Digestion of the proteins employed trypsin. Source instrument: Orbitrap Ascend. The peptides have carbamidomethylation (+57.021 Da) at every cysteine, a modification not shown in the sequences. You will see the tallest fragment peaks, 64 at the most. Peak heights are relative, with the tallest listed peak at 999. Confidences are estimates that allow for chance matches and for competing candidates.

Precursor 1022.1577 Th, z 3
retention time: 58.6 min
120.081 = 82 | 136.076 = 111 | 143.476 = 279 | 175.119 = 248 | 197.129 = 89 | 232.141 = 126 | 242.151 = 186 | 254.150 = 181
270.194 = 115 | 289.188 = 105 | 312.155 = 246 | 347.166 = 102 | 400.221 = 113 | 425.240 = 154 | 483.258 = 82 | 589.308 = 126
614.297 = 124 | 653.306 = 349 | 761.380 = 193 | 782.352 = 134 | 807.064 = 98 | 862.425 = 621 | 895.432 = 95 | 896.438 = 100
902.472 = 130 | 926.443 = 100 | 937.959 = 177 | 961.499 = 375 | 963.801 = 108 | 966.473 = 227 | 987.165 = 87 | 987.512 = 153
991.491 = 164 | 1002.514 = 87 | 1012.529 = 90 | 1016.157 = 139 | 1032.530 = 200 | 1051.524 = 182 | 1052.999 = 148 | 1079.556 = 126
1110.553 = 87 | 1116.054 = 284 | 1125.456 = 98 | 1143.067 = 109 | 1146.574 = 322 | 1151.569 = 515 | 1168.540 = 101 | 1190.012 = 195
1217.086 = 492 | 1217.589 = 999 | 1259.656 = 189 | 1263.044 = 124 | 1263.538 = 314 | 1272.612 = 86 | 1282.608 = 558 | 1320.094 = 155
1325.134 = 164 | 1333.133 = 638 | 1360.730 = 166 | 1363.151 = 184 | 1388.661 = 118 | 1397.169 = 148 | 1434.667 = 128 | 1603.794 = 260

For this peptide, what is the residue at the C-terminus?
R, arginine.

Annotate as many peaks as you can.
y1 +R at 175.12 | y6 at 761.38 | y7 +T at 862.43 | y8 +V at 961.50 | y9 +A at 1032.53 | y10 +N at 1146.57 | y11 +L at 1259.66 | y14 +NTE at 1603.79 | y16^2+ +RD at 937.96 | y18^2+ +NI at 1051.52 | y19^2+ +E at 1116.05 | y20^2+ +A at 1151.57 | y21^2+ +M at 1217.09 | y22^2+ +M at 1282.61 | y23^2+ +T at 1333.13 | y24^2+ +Q at 1397.17 | b4 at 400.22 | y20-NH3^2+ at 1143.07 | y24-NH3^2+ at 1388.66 | b3-H2O at 254.15 | b5-H2O at 483.26 | b6-H2O at 614.30 | prec-H2O^3+ at 1016.16 | int. LQ at 242.15 | int. IR at 270.19 | y21^2+ iso1 at 1217.59

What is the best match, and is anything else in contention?
GTLQTMMAENIRDNTELNAVTTELQDR (0.99)

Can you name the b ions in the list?
b4.

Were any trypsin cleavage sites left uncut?
The count is 1, after R12.